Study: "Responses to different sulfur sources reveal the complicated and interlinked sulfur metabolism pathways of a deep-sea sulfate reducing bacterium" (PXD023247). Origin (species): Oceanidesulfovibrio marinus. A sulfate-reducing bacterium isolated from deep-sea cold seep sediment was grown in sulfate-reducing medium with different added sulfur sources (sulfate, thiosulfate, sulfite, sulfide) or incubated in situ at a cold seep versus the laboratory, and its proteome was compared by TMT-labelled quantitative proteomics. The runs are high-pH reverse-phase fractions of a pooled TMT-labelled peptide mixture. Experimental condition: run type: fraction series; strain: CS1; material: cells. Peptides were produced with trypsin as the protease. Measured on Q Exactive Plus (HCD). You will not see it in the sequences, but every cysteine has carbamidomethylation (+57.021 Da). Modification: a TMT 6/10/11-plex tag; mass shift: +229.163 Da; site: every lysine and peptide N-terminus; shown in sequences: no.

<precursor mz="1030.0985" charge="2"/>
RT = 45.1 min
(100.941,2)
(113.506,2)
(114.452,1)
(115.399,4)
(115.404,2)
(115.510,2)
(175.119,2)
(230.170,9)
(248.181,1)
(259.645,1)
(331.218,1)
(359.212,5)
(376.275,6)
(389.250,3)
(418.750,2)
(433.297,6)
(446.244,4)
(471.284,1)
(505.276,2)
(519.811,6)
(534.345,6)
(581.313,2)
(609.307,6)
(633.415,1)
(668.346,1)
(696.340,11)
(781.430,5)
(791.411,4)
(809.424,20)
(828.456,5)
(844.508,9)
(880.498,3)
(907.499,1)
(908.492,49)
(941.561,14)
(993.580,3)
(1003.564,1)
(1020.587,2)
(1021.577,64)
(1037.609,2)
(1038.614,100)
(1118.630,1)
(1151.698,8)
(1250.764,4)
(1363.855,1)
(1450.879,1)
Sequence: ESYSIVIPPPNVTGK - 0.99
Modified residues: only the fixed ones
Monoisotopic mass: 2058.1767 Da
Mass error: +2.8 ppm
Share of listed intensity explained: 92%
Bonds covered: 13 of 14
Source protein: Valine--tRNA ligase (valS, A0ABX6NJ08)
Residues: 38-52
Organism: Oceanidesulfovibrio marinus
Order taken from the database: P10-N11
Ions assigned:
376.275,y1
433.297,y2
534.345,y3
633.415,y4
844.508,y6
941.561,y7
471.284,y7++
1038.614,y8
519.811,y8++
1151.698,y9
1250.764,y10
1363.855,y11
1450.879,y12
359.212,b1
446.244,b2
609.307,b3
696.340,b4
809.424,b5
908.492,b6
1021.577,b7
1118.630,b8
791.411,b5-H2O
1003.564,b7-H2O
331.218,a1
581.313,a3
668.346,a4
781.430,a5
880.498,a6
993.580,a7
505.276,internal PPPNV
230.170,intact tag